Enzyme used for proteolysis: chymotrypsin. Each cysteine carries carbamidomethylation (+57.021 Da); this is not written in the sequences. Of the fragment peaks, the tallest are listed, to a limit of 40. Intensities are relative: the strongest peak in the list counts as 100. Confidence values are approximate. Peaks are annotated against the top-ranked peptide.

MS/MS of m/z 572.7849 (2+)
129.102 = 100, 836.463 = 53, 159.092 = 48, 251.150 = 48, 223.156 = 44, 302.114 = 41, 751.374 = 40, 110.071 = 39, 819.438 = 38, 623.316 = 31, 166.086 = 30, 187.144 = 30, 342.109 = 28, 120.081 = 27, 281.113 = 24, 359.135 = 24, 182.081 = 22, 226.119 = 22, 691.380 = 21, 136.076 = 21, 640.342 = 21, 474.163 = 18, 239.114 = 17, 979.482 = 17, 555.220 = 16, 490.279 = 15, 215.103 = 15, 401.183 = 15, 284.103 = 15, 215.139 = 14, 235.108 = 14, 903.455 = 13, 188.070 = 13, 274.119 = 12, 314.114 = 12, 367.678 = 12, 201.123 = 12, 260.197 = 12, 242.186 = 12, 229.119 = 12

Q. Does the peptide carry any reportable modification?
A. No, none.

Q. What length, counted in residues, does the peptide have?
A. 9 amino acid residues.

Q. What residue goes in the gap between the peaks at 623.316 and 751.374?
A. The match is glutamine (Q): gap 128.058, residue mass 128.059.

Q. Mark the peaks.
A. 166.09 y1, 281.11 y2, 251.15 b2, 623.32 b5, 751.37 b6, 979.48 b8, 490.28 b4-H2O, 367.68 b6-NH3^2, 223.16 a2, 110.07 Imm-H, 120.08 Imm-F

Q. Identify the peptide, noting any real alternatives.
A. HIKEDQIDF
Confidence in the match: 99%
Other candidates: none

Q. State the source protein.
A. Heat shock protein 90 (hsp-90, Q18688), residues 177 to 185.